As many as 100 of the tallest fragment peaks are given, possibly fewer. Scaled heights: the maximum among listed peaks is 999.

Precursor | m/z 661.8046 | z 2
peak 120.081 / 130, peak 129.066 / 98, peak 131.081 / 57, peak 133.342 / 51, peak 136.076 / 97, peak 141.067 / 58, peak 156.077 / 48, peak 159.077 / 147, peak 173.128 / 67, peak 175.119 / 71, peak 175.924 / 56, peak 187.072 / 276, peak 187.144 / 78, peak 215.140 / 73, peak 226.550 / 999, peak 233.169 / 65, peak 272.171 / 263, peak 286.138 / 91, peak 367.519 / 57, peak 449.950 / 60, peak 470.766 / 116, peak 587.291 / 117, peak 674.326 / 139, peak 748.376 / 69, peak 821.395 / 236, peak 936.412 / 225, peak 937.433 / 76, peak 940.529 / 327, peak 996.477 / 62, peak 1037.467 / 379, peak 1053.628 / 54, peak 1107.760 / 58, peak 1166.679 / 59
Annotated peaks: 175.12 = y1+, 272.17 = y2+, 587.29 = y4+, 674.33 = y5+, 821.40 = y6+, 936.41 = y7+, 1037.47 = y8+, 187.07 = b2+, 286.14 = b3+, 159.08 = a2+, 120.08 = imm F
Candidate sequences:
- DAVTDFSWEPR | 99%
Modifications: none
Molecular formula: C59H83N15O20
Theoretical neutral mass: 1321.5939 Da
Precursor mass error: +0.6 ppm
Backbone bonds with an ion: 8 of 10
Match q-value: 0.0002
Residues the ladder does not order: D1-A2, W8-E9

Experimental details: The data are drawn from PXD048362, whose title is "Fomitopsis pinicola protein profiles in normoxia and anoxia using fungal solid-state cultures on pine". Sample from Fomitopsis pinicola. Protease for the digest: trypsin. The measurements were made on Orbitrap Exploris 480.